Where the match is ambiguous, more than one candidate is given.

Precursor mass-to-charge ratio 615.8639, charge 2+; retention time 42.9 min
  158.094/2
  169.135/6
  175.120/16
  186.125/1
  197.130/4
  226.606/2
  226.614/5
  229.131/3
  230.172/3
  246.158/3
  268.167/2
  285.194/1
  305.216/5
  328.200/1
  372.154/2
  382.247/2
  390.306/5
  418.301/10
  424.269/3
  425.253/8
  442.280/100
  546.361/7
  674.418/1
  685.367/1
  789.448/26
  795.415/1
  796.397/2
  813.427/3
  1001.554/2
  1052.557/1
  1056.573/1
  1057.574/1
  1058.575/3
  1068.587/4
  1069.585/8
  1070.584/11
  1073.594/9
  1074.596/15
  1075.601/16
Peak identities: 158.094 [y1-NH3]; 169.135 [int PV-CO]; 175.120 [y1]; 197.130 [int PV]; 229.131 [y2-NH3]; 246.158 [y2]; 268.167 [int PVA]; 305.216 [tag ion]; 328.200 [y3-NH3]; 372.154 [int QAGD]; 390.306 [a1]; 418.301 [b1]; 424.269 [y4-H2O]; 425.253 [y4-NH3]; 442.280 [y4]; 546.361 [b2]; 674.418 [b4]; 685.367 [y7]; 789.448 [b5]; 795.415 [y8-H2O]; 796.397 [y8-NH3]; 813.427 [y8]
Proposed peptide: (tmtpro)-IQAGDPVAR
Match confidence: near certain
Molecular formula: C47[13C]7H92N14[15N]2O16; Theoretical neutral mass: 1229.7053 Da; Bonds covered: 6 of 8; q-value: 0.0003; Protein: DNA-directed RNA polymerases I, II, and III subunit RPABC1 (Polr2e, Q80UW8); Species: Mus musculus; Neutral mass: 1229.713 Da

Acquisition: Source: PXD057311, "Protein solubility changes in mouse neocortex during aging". Derived from Mus musculus. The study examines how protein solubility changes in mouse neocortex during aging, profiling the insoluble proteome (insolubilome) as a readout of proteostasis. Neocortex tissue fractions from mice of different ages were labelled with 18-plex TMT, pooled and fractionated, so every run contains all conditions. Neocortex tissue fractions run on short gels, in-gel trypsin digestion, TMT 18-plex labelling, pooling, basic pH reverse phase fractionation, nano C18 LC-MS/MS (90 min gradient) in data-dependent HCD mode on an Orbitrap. Conditions of this sample: run type: fraction series; material: neocortex; fraction: basic pH fraction 54. Peptides were generated by digestion with trypsin. Note that the data were acquired on Orbitrap Exploris 480 with HCD fragmentation.